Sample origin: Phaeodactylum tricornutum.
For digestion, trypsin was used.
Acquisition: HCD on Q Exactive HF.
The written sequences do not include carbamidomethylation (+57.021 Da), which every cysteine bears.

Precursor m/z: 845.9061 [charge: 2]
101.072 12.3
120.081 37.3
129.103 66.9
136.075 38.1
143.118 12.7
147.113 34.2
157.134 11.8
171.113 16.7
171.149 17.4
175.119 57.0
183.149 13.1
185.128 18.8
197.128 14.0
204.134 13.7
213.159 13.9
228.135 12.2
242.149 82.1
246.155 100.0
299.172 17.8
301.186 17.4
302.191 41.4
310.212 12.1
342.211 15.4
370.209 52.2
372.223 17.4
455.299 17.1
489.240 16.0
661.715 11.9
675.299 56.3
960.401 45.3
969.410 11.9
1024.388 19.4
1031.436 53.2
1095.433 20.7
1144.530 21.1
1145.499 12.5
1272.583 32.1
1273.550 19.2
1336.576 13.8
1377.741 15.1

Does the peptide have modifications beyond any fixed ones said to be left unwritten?
Yes, as follows: oxidation on M10.

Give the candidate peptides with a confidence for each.
IAGLGALASM[Oxidation]DGEGADAR (99%)

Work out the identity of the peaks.
a2 at 157.134 | y1 at 175.119 | b2 at 185.128 | internal GLG at 228.135 | b3 at 242.149 | y2 at 246.155 | internal AGLG at 299.172 | y5 at 489.240 | y7 at 675.299 | y10-CH4SO at 960.401 | y10 at 1024.388 | y11-CH4SO at 1031.436 | y11 at 1095.433 | y14-CH4SO at 1272.583 | y14 at 1336.576

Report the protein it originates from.
Aminopeptidase N (PTTT1_LOCUS22163, A0A8J9S8T6), residues 412 to 429.

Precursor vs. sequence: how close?
By calculation the m/z is 845.9069, which means an error of -0.9 ppm.